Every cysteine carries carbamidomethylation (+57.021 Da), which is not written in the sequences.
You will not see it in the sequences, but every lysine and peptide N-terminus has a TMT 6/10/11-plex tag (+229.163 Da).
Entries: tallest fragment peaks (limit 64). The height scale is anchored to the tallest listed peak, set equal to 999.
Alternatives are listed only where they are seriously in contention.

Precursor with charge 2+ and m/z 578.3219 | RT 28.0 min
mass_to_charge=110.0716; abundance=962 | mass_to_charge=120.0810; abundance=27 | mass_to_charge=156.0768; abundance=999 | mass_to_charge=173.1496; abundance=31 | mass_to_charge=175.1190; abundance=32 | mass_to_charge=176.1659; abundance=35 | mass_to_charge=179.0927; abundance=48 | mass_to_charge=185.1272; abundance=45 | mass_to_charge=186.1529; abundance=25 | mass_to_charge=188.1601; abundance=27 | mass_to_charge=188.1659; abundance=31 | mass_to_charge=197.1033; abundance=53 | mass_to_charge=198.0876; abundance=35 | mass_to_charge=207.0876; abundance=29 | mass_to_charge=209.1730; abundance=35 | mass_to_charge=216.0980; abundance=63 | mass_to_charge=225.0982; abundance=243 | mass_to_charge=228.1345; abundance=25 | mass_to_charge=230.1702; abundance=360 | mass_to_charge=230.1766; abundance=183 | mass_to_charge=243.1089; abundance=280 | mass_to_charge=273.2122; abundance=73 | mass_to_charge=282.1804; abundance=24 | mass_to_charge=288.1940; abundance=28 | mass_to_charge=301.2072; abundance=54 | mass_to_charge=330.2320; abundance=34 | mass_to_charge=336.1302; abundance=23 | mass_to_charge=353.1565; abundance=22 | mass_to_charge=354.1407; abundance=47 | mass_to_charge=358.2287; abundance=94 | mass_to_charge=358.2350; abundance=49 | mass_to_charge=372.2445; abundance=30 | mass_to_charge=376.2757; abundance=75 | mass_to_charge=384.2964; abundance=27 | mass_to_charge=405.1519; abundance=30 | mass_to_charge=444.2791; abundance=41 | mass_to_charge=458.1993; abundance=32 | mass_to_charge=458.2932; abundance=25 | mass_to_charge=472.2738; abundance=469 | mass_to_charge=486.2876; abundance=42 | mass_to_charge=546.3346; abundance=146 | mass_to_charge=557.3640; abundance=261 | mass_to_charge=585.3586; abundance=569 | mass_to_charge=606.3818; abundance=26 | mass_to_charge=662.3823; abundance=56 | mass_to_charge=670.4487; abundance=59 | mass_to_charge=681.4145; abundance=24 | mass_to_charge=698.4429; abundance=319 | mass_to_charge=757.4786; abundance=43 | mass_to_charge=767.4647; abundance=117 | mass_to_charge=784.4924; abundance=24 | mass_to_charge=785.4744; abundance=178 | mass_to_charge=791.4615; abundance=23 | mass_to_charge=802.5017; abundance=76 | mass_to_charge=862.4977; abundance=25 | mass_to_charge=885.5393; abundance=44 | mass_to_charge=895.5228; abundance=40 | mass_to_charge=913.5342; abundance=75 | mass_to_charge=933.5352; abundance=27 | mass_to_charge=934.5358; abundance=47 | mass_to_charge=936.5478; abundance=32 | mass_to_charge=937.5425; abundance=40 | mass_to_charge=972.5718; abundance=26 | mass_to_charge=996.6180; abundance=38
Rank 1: QNLLSQSH (0.99)
PTMs: only the fixed ones
Elemental formula: C46[13C]4H83N14[15N]O16
Calculated mass: 1154.6247 Da
Precursor mass error: +4.0 ppm
Bond coverage: 7 of 7
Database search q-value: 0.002
Measured neutral mass: 1154.629 Da
Stretches of unproven order: none
Assigned peaks: 110.0716 = imm. H; 156.0768 = y1; 198.0876 = internal-SQ-H2O; 216.0980 = internal-SQ; 225.0982 = y2-H2O; 228.1345 = internal-NL; 230.1702 = whole tag; 243.1089 = y2; 330.2320 = a1; 353.1565 = y3-H2O; 354.1407 = y3-NH3; 358.2287 = b1; 444.2791 = a2; 458.1993 = y4; 472.2738 = b2; 557.3640 = a3; 585.3586 = b3; 670.4487 = a4; 681.4145 = b4-NH3; 698.4429 = b4; 757.4786 = a5; 767.4647 = b5-H2O; 785.4744 = b5; 885.5393 = a6; 895.5228 = b6-H2O; 913.5342 = b6

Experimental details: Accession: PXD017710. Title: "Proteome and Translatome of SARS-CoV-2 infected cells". The sample was sourced from Homo sapiens. The digestion used trypsin. MS instrument: Q Exactive HF | fragmentation: HCD.